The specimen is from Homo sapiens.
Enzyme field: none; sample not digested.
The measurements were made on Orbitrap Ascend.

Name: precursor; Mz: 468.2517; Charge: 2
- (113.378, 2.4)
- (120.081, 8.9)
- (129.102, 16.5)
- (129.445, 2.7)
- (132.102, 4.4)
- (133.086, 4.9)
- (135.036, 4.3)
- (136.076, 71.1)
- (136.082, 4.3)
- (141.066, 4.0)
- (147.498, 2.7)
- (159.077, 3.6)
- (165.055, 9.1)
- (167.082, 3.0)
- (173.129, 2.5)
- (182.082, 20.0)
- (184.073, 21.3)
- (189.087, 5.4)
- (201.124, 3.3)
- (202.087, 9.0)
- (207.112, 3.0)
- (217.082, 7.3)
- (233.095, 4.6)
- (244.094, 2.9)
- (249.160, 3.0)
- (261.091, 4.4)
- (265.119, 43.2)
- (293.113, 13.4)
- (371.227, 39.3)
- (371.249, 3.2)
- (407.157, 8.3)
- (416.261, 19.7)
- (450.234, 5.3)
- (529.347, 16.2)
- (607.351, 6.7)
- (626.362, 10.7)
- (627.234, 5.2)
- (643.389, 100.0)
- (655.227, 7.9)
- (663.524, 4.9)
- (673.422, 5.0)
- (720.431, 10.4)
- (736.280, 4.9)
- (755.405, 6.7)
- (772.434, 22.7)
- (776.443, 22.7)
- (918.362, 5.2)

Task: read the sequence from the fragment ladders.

The precursor appears at m/z 468.2517 with charge 2+; its neutral mass is 934.489 Da.

With water plus a proton (19.018) as the starting point, the y ladder from the C-terminus reads:
y1 132.102: +113.084 = L/I
y? 416.261: +284.159 = a gap that fits Q + R (order open)
y? 529.347: +113.086 = L/I
y? 643.389: +114.042 = N
y? 772.434: +129.045 = E
Last y -> MH+ (whole peptide): 163.06 = Y

The b series is read from the N-terminus and starts from a proton (1.007):
b2 293.113: +292.106 = a gap that fits E + Y (order open)
b3 407.157: +114.044 = N

Together the steps give YENL(284.159 Da)L, with each open stretch written as its mass. Any L could be I.

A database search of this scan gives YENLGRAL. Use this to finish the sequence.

- GRA: calculated 284.160, observed 284.159
The whole peptide comes to 934.487 Da, against 934.489 measured.

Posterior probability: 99%
Assignments: 132.102 = y1 | 416.261 = y4 | 529.347 = y5 | 643.389 = y6 | 772.434 = y7 | 293.113 = b2 | 407.157 = b3 | 626.362 = y6-NH3 | 755.405 = y7-NH3 | 265.119 = a2 | 244.094 = int EN | 136.076 = imm(Y)